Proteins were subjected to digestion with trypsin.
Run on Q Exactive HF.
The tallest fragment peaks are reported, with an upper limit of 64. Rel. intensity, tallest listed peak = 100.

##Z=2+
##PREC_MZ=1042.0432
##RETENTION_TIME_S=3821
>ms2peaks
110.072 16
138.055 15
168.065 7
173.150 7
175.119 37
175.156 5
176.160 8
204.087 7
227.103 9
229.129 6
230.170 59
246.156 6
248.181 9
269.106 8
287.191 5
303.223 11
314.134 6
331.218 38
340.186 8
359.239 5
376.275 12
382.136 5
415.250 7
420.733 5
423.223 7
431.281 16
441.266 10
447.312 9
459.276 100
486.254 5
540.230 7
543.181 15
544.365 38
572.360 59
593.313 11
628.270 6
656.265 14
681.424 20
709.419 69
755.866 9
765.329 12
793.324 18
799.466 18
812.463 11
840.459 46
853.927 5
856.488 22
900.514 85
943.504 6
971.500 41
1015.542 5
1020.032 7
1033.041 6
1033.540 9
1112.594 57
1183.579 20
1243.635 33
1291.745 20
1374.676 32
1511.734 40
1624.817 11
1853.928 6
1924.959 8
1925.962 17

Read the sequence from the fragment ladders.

In neutral form, the 2+ precursor at m/z 1042.0432 has a mass of 2082.072 Da.

y-ion series, C-terminus onward, starting at 19.018 (water plus a proton):
y1 175.119: +156.101 = R
y2 246.156: +71.037 = A
y3 359.239: +113.083 = L/I
y ion 799.466: +440.227 = residues left unassigned
y ion 900.514: +101.048 = T
y ion 1015.542: +115.028 = D
y ion 1112.594: +97.052 = P
y ion 1243.635: +131.041 = M
y ion 1374.676: +131.041 = M
y ion 1511.734: +137.058 = H
y ion 1624.817: +113.083 = L/I
Remaining mass between the last y ion and MH+: 458.26 = a gap consistent with Q + T, after taking off the terminal +229.16

With a proton (1.007) as the starting point, the b ladder from the N-terminus reads:
b1 331.218: +330.211 = T with the terminal +229.16
b2 459.276: +128.058 = Q
b3 572.360: +113.084 = L/I
b4 709.419: +137.059 = H
b5 840.459: +131.040 = M
b6 971.500: +131.041 = M
b8 1183.579: +212.079 = a gap consistent with D + P

What the steps support is (+229.16)-TQLHMMPDT[gap 440.227]LAR; they leave the rest open. L stands for leucine or isoleucine, which have the same mass.

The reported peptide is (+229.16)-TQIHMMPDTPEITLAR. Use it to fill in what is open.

440.227 = PEIT (calculated 440.227)
Total: 2082.080 Da calculated, 2082.072 Da from the precursor.

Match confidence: 99%
Peak assignments:
110.07	immonium H
175.12	y1
227.10	int. PE
229.13	y2-17
230.17	intact tag
246.16	y2
269.11	int. HM
303.22	a1
314.13	int. PDT
331.22	b1
340.19	int. PEI
359.24	y3
431.28	a2
441.27	b2-18
459.28	b2
540.23	int. PDTPE
544.37	a3
572.36	b3
681.42	a4
709.42	b4
755.87	b11(2+)
799.47	y7
812.46	a5
840.46	b5
853.93	b13-18(2+)
900.51	y8
943.50	a6
971.50	b6
1015.54	y9
1033.04	precursor-18(2+)
1033.54	precursor-17(2+)
1112.59	y10
1183.58	b8
1243.64	y11
1374.68	y12
1511.73	y13
1624.82	y14